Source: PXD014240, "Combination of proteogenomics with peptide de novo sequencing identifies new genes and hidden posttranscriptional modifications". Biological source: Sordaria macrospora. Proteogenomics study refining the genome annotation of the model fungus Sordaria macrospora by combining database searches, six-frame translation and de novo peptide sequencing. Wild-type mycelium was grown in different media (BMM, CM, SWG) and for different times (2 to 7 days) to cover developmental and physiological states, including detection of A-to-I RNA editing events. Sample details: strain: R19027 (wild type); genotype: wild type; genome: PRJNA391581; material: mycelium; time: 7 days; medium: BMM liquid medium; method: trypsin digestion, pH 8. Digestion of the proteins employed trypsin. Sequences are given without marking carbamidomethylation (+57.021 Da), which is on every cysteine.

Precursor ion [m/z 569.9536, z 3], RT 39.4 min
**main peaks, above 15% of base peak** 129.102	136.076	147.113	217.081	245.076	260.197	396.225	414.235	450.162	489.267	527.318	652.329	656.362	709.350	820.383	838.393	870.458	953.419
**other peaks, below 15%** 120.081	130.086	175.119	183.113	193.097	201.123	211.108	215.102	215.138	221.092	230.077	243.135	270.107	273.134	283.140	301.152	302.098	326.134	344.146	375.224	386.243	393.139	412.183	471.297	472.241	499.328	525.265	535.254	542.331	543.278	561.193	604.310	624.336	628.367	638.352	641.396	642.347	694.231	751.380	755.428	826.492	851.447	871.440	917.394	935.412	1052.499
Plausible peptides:
* GDKIIEVDEGYNDIK, probability 99%
Mods: none; Calculated monoisotopic mass: 1706.8363 Da; Cleavages seen: 12 of 14; From protein: acetyl-CoA C-acetyltransferase (SMACR_04779, A0A8S9A127); Residues: 243-257; Species: Sordaria macrospora; Precursor neutral mass: 1706.839 Da; Order not fixed by the main ion series: G1-K3
Marked peaks:
y1: 147.113
y2: 260.197
y3: 375.224
y4: 489.267
y5: 652.329
y6: 709.350
y7: 838.393
y8: 953.419
y9: 1052.499
b3: 301.152
b4: 414.235
b5: 527.318
b6: 656.362
b7: 755.428
b8: 870.458
y1-H2O: 129.102
y1-NH3: 130.086
y4-NH3: 472.241
y7-H2O: 820.383
y8-H2O: 935.412
b3-H2O: 283.140
b4-H2O: 396.225
b6-H2O: 638.352
a4: 386.243
a5: 499.328
a6: 628.367
internal-GY-CO: 193.097
internal-VD: 215.102
internal-IE-CO: 215.138
internal-DE-CO: 217.081
internal-GY: 221.092
internal-ND: 230.077
internal-IE: 243.135
internal-DE: 245.076
internal-DEG: 302.098
internal-EVD-H2O: 326.134
internal-EVD: 344.146
internal-YND: 393.139
internal-GYND: 450.162
imm(Y): 136.076